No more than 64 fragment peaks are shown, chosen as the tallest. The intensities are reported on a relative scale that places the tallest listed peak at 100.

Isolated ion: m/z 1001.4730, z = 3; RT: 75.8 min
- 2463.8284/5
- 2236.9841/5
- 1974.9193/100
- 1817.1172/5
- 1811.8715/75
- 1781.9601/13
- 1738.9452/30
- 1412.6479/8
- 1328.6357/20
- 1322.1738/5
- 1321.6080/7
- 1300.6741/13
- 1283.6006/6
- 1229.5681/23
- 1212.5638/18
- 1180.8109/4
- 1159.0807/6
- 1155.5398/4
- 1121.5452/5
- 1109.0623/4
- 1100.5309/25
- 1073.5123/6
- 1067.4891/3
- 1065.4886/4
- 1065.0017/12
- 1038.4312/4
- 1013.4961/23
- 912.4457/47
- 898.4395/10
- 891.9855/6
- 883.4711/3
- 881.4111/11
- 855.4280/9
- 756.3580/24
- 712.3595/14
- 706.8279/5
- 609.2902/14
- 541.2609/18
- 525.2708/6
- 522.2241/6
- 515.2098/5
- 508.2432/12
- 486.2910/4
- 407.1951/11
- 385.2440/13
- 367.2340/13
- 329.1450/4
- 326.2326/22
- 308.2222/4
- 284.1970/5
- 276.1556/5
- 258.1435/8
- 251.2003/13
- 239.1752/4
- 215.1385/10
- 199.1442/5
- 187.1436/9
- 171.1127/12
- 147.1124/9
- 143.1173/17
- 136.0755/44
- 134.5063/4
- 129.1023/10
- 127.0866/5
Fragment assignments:
147.1124 → y1 +K
276.1556 → y2 +E
407.1951 → y3 +M
508.2432 → y4 +T
609.2902 → y5 +T
756.3580 → y6 +F
855.4280 → y7 +V
912.4457 → y8 +G
1013.4961 → y9 +T
1100.5309 → y10 +S
1229.5681 → y11 +E
1328.6357 → y12 +V
541.2609 → b5
712.3595 → b6 +K(+43.01)
898.4395 → b7 +W
1155.5398 → b10 +GEA
1212.5638 → b11 +G
1283.6006 → b12 +A
1412.6479 → b13 +E
706.8279 → b13 2+
129.1023 → y1-H2O
258.1435 → y2-H2O
881.4111 → b7-NH3
1065.4886 → b20-H2O 2+
199.1442 → int(VV)
329.1450 → int(EAGA)
136.0755 → imm. Y
Interpretation: DPTNIK(+43.01)WGEAGAEYVVESTGVFTTMEK
Confidence: 90%
PTMs: carbamylation on K6
Molecular formula: C132H200N32O46S
Calculated monoisotopic mass: 3001.4015 Da
Precursor error: -1.4 ppm
Matched intensity: 46%
Cleavages seen: 19 of 26

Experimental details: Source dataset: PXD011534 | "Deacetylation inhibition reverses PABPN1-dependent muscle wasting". Derived from Mus musculus. Digest: trypsin. The mass spectrometer used for acquisition was Q Exactive.